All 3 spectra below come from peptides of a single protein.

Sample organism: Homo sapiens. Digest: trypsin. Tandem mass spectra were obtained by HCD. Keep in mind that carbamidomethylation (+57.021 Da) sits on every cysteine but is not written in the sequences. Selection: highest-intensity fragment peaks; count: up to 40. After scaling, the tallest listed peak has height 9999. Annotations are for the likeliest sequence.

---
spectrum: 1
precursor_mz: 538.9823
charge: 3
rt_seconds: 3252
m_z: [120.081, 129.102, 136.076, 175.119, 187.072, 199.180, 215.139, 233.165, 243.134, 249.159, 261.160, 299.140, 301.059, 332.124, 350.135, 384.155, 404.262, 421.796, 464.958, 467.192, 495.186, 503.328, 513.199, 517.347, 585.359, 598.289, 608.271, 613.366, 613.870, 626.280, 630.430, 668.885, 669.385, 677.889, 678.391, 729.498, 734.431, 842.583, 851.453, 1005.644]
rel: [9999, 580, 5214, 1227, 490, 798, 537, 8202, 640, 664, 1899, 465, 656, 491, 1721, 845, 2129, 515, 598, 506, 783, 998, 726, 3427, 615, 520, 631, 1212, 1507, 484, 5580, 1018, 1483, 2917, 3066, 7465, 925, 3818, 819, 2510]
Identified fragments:
y1	175.12
y3	404.26
y4	517.35
y5	630.43
y6	729.50
y7	842.58
y7^2+	421.80
y8	1005.64
y8^2+	503.33
y10^2+	613.37
y11^2+	677.89
y12^2+	734.43
b2	261.16
y11-H2O^2+	668.89
a2	233.17
int(EG)	187.07
int(IT)	215.14
int(LE)	243.13
int(EGY-H2O)	332.12
int(EGY)	350.14
int(GYY)	384.16
int(EGYY)	513.20
imm. F	120.08
imm. Y	136.08
y10^2+ 13C	613.87
y11-H2O^2+ 13C	669.39
y11^2+ 13C	678.39
Candidate: FLEGYYIVLITKR [very high]

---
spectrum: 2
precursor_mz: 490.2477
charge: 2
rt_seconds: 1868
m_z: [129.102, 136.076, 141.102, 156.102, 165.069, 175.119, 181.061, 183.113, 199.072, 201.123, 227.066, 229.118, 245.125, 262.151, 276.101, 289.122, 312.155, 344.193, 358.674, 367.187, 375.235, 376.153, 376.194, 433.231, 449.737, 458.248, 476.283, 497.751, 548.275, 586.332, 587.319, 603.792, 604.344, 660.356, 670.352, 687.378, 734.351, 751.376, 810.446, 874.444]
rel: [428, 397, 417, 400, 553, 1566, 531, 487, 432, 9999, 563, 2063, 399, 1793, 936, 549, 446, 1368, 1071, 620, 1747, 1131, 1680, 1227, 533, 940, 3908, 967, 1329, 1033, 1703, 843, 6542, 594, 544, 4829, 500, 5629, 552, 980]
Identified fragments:
y1	175.12
y2	262.15
y3	375.24
y4	476.28
y5	604.34
y6	751.38
y6^2+	376.19
b2	229.12
b3	376.15
y2-NH3	245.13
y5-H2O	586.33
y5-NH3	587.32
y6-CH4SO	687.38
y6-NH3	734.35
y6-CH4SO^2+	344.19
y6-H2O^2+	367.19
b3-CH4SO	312.16
a2	201.12
parent-CH4SO^2+	458.25
int(M(+15.99)Q)	276.10
Candidate: DIM(+15.99)QTLSR [very high]

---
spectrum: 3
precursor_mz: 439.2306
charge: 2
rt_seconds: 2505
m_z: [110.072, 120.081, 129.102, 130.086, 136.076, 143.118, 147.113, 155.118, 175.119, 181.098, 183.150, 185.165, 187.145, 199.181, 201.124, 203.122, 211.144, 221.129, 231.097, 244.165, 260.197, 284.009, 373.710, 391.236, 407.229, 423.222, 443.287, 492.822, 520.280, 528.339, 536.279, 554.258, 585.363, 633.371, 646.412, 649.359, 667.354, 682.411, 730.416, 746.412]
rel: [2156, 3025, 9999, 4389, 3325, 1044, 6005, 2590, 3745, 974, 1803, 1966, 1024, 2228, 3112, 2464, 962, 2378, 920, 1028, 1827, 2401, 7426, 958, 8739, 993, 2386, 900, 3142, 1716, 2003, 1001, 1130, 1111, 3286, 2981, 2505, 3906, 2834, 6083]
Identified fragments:
y1	147.11
y2	260.20
y3	407.23
y4	536.28
y5	649.36
y6	746.41
y6^2+	373.71
y1-H2O	129.10
y1-NH3	130.09
y5-CH4SO	585.36
y6-CH4SO	682.41
Candidate: MPLEM(+15.99)LK [high]

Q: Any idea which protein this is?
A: Polyphosphoinositide phosphatase (FIG4, Q92562).

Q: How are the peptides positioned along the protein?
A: FLEGYYIVLITKR (101-113), MPLEMLK (184-190), DIMQTLSR (569-576).

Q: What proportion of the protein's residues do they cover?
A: Sequence coverage: 28/907 residues, 3%.